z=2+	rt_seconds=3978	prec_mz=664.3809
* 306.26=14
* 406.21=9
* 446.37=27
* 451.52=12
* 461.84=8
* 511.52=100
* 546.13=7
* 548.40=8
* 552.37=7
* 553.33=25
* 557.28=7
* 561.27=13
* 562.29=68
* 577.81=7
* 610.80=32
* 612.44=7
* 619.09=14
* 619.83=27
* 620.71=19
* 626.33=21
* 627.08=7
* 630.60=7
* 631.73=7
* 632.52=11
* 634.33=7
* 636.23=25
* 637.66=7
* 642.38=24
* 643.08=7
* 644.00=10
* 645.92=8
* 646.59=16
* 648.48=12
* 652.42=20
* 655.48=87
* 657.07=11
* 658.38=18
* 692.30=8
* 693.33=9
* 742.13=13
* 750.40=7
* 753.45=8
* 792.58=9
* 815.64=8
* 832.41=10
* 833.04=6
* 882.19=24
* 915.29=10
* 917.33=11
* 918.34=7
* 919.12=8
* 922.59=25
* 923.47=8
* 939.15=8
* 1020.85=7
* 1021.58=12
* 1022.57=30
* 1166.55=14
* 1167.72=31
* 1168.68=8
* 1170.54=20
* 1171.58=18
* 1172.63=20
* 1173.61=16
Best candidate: [TMTpro]-TSFLEGTLR - good
Mods: a TMTpro tag on the N-terminus; Error: +0.3 ppm; Matched intensity: 20%; Bond coverage: 3 of 8; Protein match: Unconventional myosin-X (MYO10, Q9HD67); Organism: Homo sapiens; Measured neutral mass: 1326.747 Da
Assigned peaks:
- 406.21: b1+
- 446.37: y4+
- 461.84: y8++
- 557.28: y5-H2O+
- 612.44: a3+
- 655.48: prec-H2O++
- 753.45: b4+
- 922.59: y8+
- 923.47: y8+ isotope
- 1022.57: b7-H2O+

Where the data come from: The sample is from Homo sapiens. Experimental condition: material: cultured cells; health: pancreatic ductal adenocarcinoma (KRAS mutant); extract: total peptides (global proteome); multiplexed conditions: SCH772984 1 uM vs vehicle (DMSO), 1 h and 24 h; fraction: 8. Protein cleavage by trypsin. Tandem mass spectra were obtained on Orbitrap Fusion Lumos by means of CID fragmentation. MS2 resolution: low (0.5 m/z tolerance).